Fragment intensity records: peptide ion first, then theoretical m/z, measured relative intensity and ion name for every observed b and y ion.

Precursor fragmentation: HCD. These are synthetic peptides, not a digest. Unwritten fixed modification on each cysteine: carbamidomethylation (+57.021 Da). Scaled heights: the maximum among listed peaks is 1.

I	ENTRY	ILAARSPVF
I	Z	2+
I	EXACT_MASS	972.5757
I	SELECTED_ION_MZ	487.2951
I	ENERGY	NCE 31
m/z I(rel) label
166.086 0.146 y1
227.175 0.150 b2
362.207 0.025 y3
612.383 0.028 b6
676.378 0.111 y6
747.415 1.000 y7
808.504 0.076 b8
860.499 0.245 y8

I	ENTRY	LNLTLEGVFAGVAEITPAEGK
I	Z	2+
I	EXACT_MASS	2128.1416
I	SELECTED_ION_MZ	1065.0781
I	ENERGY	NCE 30
m/z I(rel) label
147.113 0.065 y1
204.134 0.154 y2
228.134 0.401 b2
333.177 0.054 y3
341.218 0.075 b3
404.214 0.054 y4
442.266 0.084 b4
501.267 1.000 y5
602.314 0.497 y6
684.393 0.052 b6
715.398 0.229 y7
741.414 0.048 b7
840.483 0.052 b8
844.441 0.082 y8
844.449 0.082 y17(2+)
915.478 0.289 y9
1071.568 0.321 y11
1142.605 0.197 y12
1289.674 0.341 y13
1445.763 0.226 y15
1574.806 0.066 y16

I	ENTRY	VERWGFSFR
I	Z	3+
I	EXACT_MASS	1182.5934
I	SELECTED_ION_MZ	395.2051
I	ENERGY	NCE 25
m/z I(rel) label
161.597 0.001 y2(2+)
175.119 0.029 y1
193.113 0.002 b3(2+)
205.113 0.012 y3(2+)
229.118 0.013 b2
278.648 0.008 y4(2+)
286.153 0.012 b4(2+)
314.664 0.005 b5(2+)
322.187 0.036 y2
385.219 0.011 b3
388.198 0.003 b6(2+)
400.198 0.002 y6(2+)
409.219 0.171 y3
431.714 0.002 b7(2+)
478.248 0.238 y7(2+)
542.770 1.000 y8(2+)
556.288 0.043 y4
571.299 0.006 b4
613.309 0.037 y5
628.320 0.069 b5
775.389 0.012 b6
799.389 0.018 y6
862.421 0.001 b7

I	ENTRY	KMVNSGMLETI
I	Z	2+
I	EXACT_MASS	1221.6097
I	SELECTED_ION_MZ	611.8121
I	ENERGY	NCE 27
m/z I(rel) label
132.102 0.371 y1
233.150 0.896 y2
359.211 0.080 b3
362.192 0.061 y3
473.254 0.059 b4
495.741 0.087 b9(2+)
748.348 0.377 b7
750.370 0.072 y7
861.432 0.423 b8
990.475 1.000 b9
1091.522 0.261 b10

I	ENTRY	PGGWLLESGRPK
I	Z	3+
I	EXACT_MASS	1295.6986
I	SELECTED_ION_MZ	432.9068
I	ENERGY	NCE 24
m/z I(rel) label
147.113 0.015 y1
155.081 0.044 b2
212.103 0.039 b3
229.148 0.008 y4(2+)
244.166 0.031 y2
272.664 0.201 y5(2+)
337.185 0.173 y6(2+)
393.727 0.151 y7(2+)
398.182 0.176 b4
400.267 0.006 y3
450.269 0.036 y8(2+)
457.288 0.175 y4
511.266 1.000 b5
527.277 0.034 b10(2+)
543.309 0.020 y9(2+)
544.320 0.706 y5
571.819 0.069 y10(2+)
575.804 0.007 b11(2+)
600.330 0.306 y11(2+)
624.350 0.257 b6
673.363 0.639 y6
753.393 0.038 b7
786.447 0.075 y7

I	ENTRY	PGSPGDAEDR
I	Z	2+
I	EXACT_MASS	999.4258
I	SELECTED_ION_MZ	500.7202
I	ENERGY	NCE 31
m/z I(rel) label
155.081 0.393 b2
175.119 0.136 y1
242.114 0.600 b3
290.146 0.104 y2
339.166 0.011 b4
380.167 0.508 y7(2+)
396.188 0.005 b5
419.188 0.033 y3
423.683 0.190 y8(2+)
490.226 0.219 y4
511.215 0.047 b6
582.252 0.003 b7
605.253 0.117 y5
662.274 0.230 y6
711.294 0.012 b8
759.327 1.000 y7
826.321 0.025 b9
846.359 0.252 y8
903.380 0.504 y9

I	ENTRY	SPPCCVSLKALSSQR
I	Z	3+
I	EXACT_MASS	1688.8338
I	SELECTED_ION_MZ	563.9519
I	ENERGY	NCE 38
m/z I(rel) label
175.119 0.225 y1
185.092 0.325 b2
282.145 0.024 b3
303.178 0.044 y2
390.210 0.098 y3
395.233 0.057 y7(2+)
477.242 0.409 y4
544.825 0.023 y10(2+)
590.326 0.440 y5
624.840 0.079 y11(2+)
661.363 1.000 y6
701.275 0.070 b6
704.855 0.264 y12(2+)
753.382 0.423 y13(2+)
789.458 0.484 y7
801.908 0.024 y14(2+)
902.542 0.213 y8
989.574 0.604 y9
1088.642 0.222 y10
1248.673 0.249 y11
1408.703 0.027 y12

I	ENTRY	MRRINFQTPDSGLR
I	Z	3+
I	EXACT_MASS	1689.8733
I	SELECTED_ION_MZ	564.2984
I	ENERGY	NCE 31
m/z I(rel) label
175.119 0.392 y1
222.629 0.043 b3(2+)
322.672 0.211 y6(2+)
336.192 0.059 b5(2+)
345.224 0.022 y3
373.196 0.034 y7(2+)
409.726 0.094 b6(2+)
432.257 0.867 y4
473.756 0.092 b7(2+)
524.279 0.095 b8(2+)
547.283 0.141 y5
630.319 1.000 b10(2+)
644.336 0.430 y6
673.835 0.038 b11(2+)
702.346 0.262 b12(2+)
745.384 0.532 y7
758.888 0.194 b13(2+)

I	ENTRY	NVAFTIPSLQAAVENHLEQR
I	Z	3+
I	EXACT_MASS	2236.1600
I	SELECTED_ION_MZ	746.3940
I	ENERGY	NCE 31
m/z I(rel) label
175.119 0.045 y1
214.119 0.419 b2
285.156 0.244 b3
303.178 0.086 y2
432.220 0.068 y3
432.224 0.068 b4
533.272 0.021 b5
545.304 0.047 y4
646.356 0.014 b6
682.363 0.059 y5
704.371 0.051 y12(2+)
747.887 0.043 y13(2+)
796.406 1.000 y6
796.413 1.000 y14(2+)
852.955 0.121 y15(2+)
903.479 0.063 y16(2+)
903.481 0.063 b17(2+)
925.449 0.170 y7
977.013 0.065 y17(2+)
1012.532 0.046 y18(2+)
1024.517 0.122 y8
1095.554 0.136 y9
1166.591 0.156 y10
1294.650 0.071 y11
1407.734 0.016 y12
1494.766 0.017 y13
1591.819 0.130 y14

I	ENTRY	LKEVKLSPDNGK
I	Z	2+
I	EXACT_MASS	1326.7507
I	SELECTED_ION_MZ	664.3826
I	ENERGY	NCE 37
m/z I(rel) label
147.113 0.358 y1
204.134 0.817 y2
242.186 0.381 b2
318.177 0.449 y3
371.229 0.513 b3
429.738 0.115 y8(2+)
433.204 0.082 y4
470.297 0.192 b4
479.272 0.113 y9(2+)
530.257 1.000 y5
607.841 0.253 y11(2+)
617.289 0.697 y6
730.373 0.560 y7
798.508 0.096 b7
858.468 0.492 y8
957.536 0.276 y9
1086.579 0.344 y10

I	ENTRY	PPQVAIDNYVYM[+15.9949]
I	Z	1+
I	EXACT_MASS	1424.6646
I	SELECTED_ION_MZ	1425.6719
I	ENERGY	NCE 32
m/z I(rel) label
166.053 0.031 y1
195.113 0.037 b2
323.171 0.549 b3
329.117 0.118 y2
422.240 0.733 b4
428.185 0.017 y3
493.277 1.000 b5
606.361 0.567 b6
721.388 0.829 b7
835.431 0.226 b8
998.494 0.344 b9
1097.563 0.271 b10
1260.626 0.069 b11